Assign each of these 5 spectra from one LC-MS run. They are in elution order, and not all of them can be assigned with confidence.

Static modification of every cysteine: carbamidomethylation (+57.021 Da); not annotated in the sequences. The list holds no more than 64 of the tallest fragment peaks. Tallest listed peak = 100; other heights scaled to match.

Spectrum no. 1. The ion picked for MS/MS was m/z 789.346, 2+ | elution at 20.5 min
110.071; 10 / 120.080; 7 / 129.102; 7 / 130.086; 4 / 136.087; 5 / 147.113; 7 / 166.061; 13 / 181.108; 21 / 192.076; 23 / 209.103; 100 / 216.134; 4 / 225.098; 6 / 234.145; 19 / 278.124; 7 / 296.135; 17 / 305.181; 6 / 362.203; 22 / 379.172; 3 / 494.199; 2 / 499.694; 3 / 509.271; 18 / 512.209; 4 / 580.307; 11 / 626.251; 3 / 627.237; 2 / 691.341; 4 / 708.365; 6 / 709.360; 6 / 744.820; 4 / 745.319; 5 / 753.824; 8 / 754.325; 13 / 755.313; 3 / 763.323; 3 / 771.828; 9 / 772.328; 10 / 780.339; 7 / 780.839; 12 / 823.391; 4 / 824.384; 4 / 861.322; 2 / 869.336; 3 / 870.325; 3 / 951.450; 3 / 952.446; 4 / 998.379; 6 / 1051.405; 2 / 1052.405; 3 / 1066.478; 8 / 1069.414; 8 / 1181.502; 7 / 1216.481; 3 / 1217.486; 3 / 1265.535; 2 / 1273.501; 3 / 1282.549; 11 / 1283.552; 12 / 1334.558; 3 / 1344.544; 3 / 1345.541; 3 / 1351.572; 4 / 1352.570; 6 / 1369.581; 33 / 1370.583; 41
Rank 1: AHSTDN(+0.98)QDQAFGASK 0.80; alternatively AHSTDNQ(+0.98)DQAFGASK 0.15
Same sequence; the site is what is uncertain.
Fragment ions (top candidate):
110.071; 10 [imm. H] / 120.080; 7 [imm. F] / 129.102; 7 [y1-H2O] / 130.086; 4 [y1-NH3] / 136.087; 5 [?] / 147.113; 7 [y1] / 166.061; 13 [?] / 181.108; 21 [a2] / 192.076; 23 [?] / 209.103; 100 [b2] / 216.134; 4 [y2-H2O] / 225.098; 6 [internal HS] / 234.145; 19 [y2] / 278.124; 7 [b3-H2O] / 296.135; 17 [b3] / 305.181; 6 [y3] / 362.203; 22 [y4] / 379.172; 3 [b4-H2O] / 494.199; 2 [b5-H2O] / 499.694; 3 [b9++] / 509.271; 18 [y5] / 512.209; 4 [b5] / 580.307; 11 [y6] / 626.251; 3 [?] / 627.237; 2 [b6] / 691.341; 4 [y7-NH3] / 708.365; 6 [y7] / 709.360; 6 [?] / 744.820; 4 [y14-H2O++] / 745.319; 5 [y14-NH3++] / 753.824; 8 [y14++] / 754.325; 13 [y14++ isotope] / 755.313; 3 [?] / 763.323; 3 [?] / 771.828; 9 [?] / 772.328; 10 [?] / 780.339; 7 [precursor-H2O++] / 780.839; 12 [precursor-H2O++ isotope] / 823.391; 4 [y8] / 824.384; 4 [?] / 861.322; 2 [?] / 869.336; 3 [?] / 870.325; 3 [b8] / 951.450; 3 [y9] / 952.446; 4 [?] / 998.379; 6 [b9] / 1051.405; 2 [b10-H2O] / 1052.405; 3 [b10-H2O isotope] / 1066.478; 8 [y10] / 1069.414; 8 [b10] / 1181.502; 7 [y11] / 1216.481; 3 [b11] / 1217.486; 3 [b11 isotope] / 1265.535; 2 [y12-NH3] / 1273.501; 3 [b12] / 1282.549; 11 [y12] / 1283.552; 12 [y12 isotope] / 1334.558; 3 [?] / 1344.544; 3 [b13] / 1345.541; 3 [b13 isotope] / 1351.572; 4 [y13-H2O] / 1352.570; 6 [y13-NH3] / 1369.581; 33 [y13] / 1370.583; 41 [y13 isotope]

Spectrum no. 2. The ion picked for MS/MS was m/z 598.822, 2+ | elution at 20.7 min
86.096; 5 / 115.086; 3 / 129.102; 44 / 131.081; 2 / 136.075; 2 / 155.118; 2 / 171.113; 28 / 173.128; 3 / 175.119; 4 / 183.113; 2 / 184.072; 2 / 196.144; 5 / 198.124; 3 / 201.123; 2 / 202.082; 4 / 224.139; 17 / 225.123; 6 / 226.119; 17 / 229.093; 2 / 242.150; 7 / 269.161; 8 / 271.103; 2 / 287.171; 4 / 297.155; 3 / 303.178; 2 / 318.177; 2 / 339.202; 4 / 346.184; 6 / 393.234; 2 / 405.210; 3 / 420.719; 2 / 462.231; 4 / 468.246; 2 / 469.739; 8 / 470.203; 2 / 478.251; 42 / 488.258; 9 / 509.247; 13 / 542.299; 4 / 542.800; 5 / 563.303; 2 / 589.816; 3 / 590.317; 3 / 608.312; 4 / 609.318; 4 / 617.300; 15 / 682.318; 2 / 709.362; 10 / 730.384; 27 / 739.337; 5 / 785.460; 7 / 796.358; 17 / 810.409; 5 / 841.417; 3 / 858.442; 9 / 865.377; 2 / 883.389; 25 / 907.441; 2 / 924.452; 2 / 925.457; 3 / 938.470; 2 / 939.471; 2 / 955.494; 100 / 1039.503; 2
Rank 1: (+42.01)-AKPQIEANQR 0.75; alternatively AK(+42.01)PQIEANQR 0.05
Same sequence; the site is what is uncertain.
Fragment ions (top candidate):
86.096; 5 [imm. L/I] / 115.086; 3 [?] / 129.102; 44 [?] / 131.081; 2 [?] / 136.075; 2 [?] / 155.118; 2 [?] / 171.113; 28 [?] / 173.128; 3 [?] / 175.119; 4 [y1] / 183.113; 2 [?] / 184.072; 2 [?] / 196.144; 5 [?] / 198.124; 3 [internal PQ-CO] / 201.123; 2 [?] / 202.082; 4 [?] / 224.139; 17 [b2-H2O] / 225.123; 6 [b2-NH3] / 226.119; 17 [internal PQ] / 229.093; 2 [?] / 242.150; 7 [b2] / 269.161; 8 [?] / 271.103; 2 [?] / 287.171; 4 [?] / 297.155; 3 [?] / 303.178; 2 [y2] / 318.177; 2 [?] / 339.202; 4 [b3] / 346.184; 6 [?] / 393.234; 2 [?] / 405.210; 3 [?] / 420.719; 2 [y7-H2O++] / 462.231; 4 [?] / 468.246; 2 [internal PQIE] / 469.739; 8 [y8-NH3++] / 470.203; 2 [?] / 478.251; 42 [y8++] / 488.258; 9 [y4] / 509.247; 13 [?] / 542.299; 4 [y9++] / 542.800; 5 [y9++ isotope] / 563.303; 2 [?] / 589.816; 3 [precursor-H2O++] / 590.317; 3 [precursor-H2O++ isotope] / 608.312; 4 [?] / 609.318; 4 [?] / 617.300; 15 [y5] / 682.318; 2 [?] / 709.362; 10 [?] / 730.384; 27 [y6] / 739.337; 5 [?] / 785.460; 7 [?] / 796.358; 17 [?] / 810.409; 5 [?] / 841.417; 3 [y7-NH3] / 858.442; 9 [y7] / 865.377; 2 [?] / 883.389; 25 [?] / 907.441; 2 [?] / 924.452; 2 [?] / 925.457; 3 [?] / 938.470; 2 [y8-NH3] / 939.471; 2 [y8-NH3 isotope] / 955.494; 100 [y8] / 1039.503; 2 [?]

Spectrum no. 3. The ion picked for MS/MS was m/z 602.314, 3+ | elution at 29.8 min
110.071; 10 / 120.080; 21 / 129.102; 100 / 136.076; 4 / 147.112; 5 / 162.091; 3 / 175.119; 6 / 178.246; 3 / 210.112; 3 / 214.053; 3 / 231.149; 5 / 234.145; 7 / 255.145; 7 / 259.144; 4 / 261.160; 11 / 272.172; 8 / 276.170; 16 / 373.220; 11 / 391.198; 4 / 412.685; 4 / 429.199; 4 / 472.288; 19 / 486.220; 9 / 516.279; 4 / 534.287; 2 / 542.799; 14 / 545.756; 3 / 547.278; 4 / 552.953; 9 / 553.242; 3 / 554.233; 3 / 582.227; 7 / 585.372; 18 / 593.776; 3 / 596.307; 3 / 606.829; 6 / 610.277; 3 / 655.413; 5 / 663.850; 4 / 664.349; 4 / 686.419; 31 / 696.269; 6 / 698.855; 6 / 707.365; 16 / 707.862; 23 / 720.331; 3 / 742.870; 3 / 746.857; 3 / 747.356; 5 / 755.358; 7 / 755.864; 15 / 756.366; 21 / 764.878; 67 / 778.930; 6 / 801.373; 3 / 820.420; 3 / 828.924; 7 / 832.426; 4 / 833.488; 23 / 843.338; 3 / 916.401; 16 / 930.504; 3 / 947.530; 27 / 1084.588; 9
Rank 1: FKN(+0.98)SNGAHNFTIVTPR picked at isotope +1 0.80; alternatively FKNSN(+0.98)GAHNFTIVTPR picked at isotope +1 0.05
Fragment ions (top candidate):
110.071; 10 [imm. H] / 120.080; 21 [imm. F] / 129.102; 100 [?] / 136.076; 4 [?] / 147.112; 5 [?] / 162.091; 3 [?] / 175.119; 6 [y1] / 178.246; 3 [?] / 210.112; 3 [?] / 214.053; 3 [?] / 231.149; 5 [?] / 234.145; 7 [?] / 255.145; 7 [y2-NH3] / 259.144; 4 [b2-NH3] / 261.160; 11 [?] / 272.172; 8 [y2] / 276.170; 16 [b2] / 373.220; 11 [y3] / 391.198; 4 [b3] / 412.685; 4 [?] / 429.199; 4 [b8++] / 472.288; 19 [y4] / 486.220; 9 [b9++] / 516.279; 4 [?] / 534.287; 2 [y9-NH3++] / 542.799; 14 [y9++] / 545.756; 3 [?] / 547.278; 4 [?] / 552.953; 9 [y15+++] / 553.242; 3 [?] / 554.233; 3 [?] / 582.227; 7 [?] / 585.372; 18 [y5] / 593.776; 3 [?] / 596.307; 3 [precursor-NH3+++] / 606.829; 6 [y11++] / 610.277; 3 [b11++] / 655.413; 5 [?] / 663.850; 4 [y12++] / 664.349; 4 [y12++ isotope] / 686.419; 31 [y6] / 696.269; 6 [?] / 698.855; 6 [y13-NH3++] / 707.365; 16 [y13++] / 707.862; 23 [y13++ isotope] / 720.331; 3 [b7] / 742.870; 3 [?] / 746.857; 3 [?] / 747.356; 5 [?] / 755.358; 7 [?] / 755.864; 15 [?] / 756.366; 21 [y14-NH3++] / 764.878; 67 [y14++] / 778.930; 6 [?] / 801.373; 3 [?] / 820.420; 3 [y15-NH3++] / 828.924; 7 [y15++] / 832.426; 4 [?] / 833.488; 23 [y7] / 843.338; 3 [?] / 916.401; 16 [?] / 930.504; 3 [y8-NH3] / 947.530; 27 [y8] / 1084.588; 9 [y9]

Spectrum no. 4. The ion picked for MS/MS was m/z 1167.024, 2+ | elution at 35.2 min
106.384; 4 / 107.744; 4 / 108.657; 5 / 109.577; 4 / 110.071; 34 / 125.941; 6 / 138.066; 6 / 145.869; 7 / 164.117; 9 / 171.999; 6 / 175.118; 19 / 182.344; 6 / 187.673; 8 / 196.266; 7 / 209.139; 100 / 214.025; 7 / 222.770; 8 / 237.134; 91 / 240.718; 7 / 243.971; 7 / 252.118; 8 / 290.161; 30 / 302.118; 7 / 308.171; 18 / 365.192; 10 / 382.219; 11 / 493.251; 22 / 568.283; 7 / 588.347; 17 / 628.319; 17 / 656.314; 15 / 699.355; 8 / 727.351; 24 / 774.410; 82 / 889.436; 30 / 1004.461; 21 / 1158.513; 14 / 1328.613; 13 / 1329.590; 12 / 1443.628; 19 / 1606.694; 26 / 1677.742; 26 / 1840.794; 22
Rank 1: HVAGQYAYDNLD(-18.01)DDGEAQTLR 0.85
Cleavages seen: 13 of 20
Order taken from the database: H1-V2, N10-D12, G15-E16, A17-L20
Fragment ions:
106.384; 4 [?] / 107.744; 4 [?] / 108.657; 5 [?] / 109.577; 4 [?] / 110.071; 34 [imm. H] / 125.941; 6 [?] / 138.066; 6 [?] / 145.869; 7 [?] / 164.117; 9 [?] / 171.999; 6 [?] / 175.118; 19 [y1] / 182.344; 6 [?] / 187.673; 8 [?] / 196.266; 7 [?] / 209.139; 100 [a2] / 214.025; 7 [?] / 222.770; 8 [?] / 237.134; 91 [b2] / 240.718; 7 [?] / 243.971; 7 [?] / 252.118; 8 [?] / 290.161; 30 [b3-H2O] / 302.118; 7 [?] / 308.171; 18 [b3] / 365.192; 10 [b4] / 382.219; 11 [?] / 493.251; 22 [b5] / 568.283; 7 [?] / 588.347; 17 [y5] / 628.319; 17 [a6] / 656.314; 15 [b6] / 699.355; 8 [a7] / 727.351; 24 [b7] / 774.410; 82 [y7] / 889.436; 30 [y8] / 1004.461; 21 [y9] / 1158.513; 14 [precursor-NH3++] / 1328.613; 13 [y12] / 1329.590; 12 [b12] / 1443.628; 19 [y13] / 1606.694; 26 [y14] / 1677.742; 26 [y15] / 1840.794; 22 [y16]

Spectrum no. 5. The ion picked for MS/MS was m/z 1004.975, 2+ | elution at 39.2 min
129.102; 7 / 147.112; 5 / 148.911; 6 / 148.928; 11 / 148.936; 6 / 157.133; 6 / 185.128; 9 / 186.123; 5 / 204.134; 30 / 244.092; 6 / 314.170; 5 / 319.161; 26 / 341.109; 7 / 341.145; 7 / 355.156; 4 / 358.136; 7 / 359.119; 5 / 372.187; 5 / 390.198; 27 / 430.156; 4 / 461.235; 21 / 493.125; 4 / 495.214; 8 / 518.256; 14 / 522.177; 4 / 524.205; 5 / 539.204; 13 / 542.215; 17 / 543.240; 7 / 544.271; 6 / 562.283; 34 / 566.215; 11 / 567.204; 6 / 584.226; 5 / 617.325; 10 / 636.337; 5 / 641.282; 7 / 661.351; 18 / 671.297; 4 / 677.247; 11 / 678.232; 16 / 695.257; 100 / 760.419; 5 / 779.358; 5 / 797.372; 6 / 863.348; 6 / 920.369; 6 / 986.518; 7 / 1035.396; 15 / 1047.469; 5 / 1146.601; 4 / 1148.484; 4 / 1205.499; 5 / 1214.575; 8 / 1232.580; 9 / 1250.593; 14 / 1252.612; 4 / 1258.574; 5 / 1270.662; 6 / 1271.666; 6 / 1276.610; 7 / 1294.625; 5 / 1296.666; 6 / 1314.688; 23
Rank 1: LAENDQPAGDLTVVTAADGK, carrying an aluminium ion in place of three protons (+23.958 Da) at an undetermined site 0.90
Protein match: Lipocalin-like domain-containing protein (CUB97_06975, A0A2M8M9W2)
Protein's organism: Prevotella intermedia
Fragment ions:
129.102; 7 [y1-H2O] / 147.112; 5 [y1] / 148.911; 6 [?] / 148.928; 11 [?] / 148.936; 6 [?] / 157.133; 6 [a2] / 185.128; 9 [b2] / 186.123; 5 [y2-H2O] / 204.134; 30 [y2] / 244.092; 6 [internal EN] / 314.170; 5 [b3] / 319.161; 26 [y3] / 341.109; 7 [?] / 341.145; 7 [internal PAGD] / 355.156; 4 [?] / 358.136; 7 [?] / 359.119; 5 [?] / 372.187; 5 [y4-H2O] / 390.198; 27 [y4] / 430.156; 4 [?] / 461.235; 21 [y5] / 493.125; 4 [?] / 495.214; 8 [?] / 518.256; 14 [?] / 522.177; 4 [?] / 524.205; 5 [?] / 539.204; 13 [a5] / 542.215; 17 [?] / 543.240; 7 [?] / 544.271; 6 [y6-H2O] / 562.283; 34 [y6] / 566.215; 11 [?] / 567.204; 6 [b5] / 584.226; 5 [?] / 617.325; 10 [?] / 636.337; 5 [?] / 641.282; 7 [?] / 661.351; 18 [y7] / 671.297; 4 [?] / 677.247; 11 [b6-H2O] / 678.232; 16 [b6-NH3] / 695.257; 100 [b6] / 760.419; 5 [y8] / 779.358; 5 [?] / 797.372; 6 [?] / 863.348; 6 [b8] / 920.369; 6 [b9] / 986.518; 7 [?] / 1035.396; 15 [b10] / 1047.469; 5 [?] / 1146.601; 4 [y12] / 1148.484; 4 [b11] / 1205.499; 5 [?] / 1214.575; 8 [?] / 1232.580; 9 [?] / 1250.593; 14 [?] / 1252.612; 4 [?] / 1258.574; 5 [?] / 1270.662; 6 [?] / 1271.666; 6 [?] / 1276.610; 7 [?] / 1294.625; 5 [?] / 1296.666; 6 [?] / 1314.688; 23 [y14]

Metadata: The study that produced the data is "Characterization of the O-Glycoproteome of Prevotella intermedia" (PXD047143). Species of origin: Prevotella intermedia ATCC 25611 = DSM 20706. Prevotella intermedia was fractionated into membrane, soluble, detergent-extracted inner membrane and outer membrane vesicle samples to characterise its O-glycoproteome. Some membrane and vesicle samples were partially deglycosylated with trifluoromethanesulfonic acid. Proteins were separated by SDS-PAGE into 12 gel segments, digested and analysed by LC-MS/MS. Sample conditions: strain: ATCC 25611. The digest was prepared with trypsin. MS used: Orbitrap Fusion Lumos.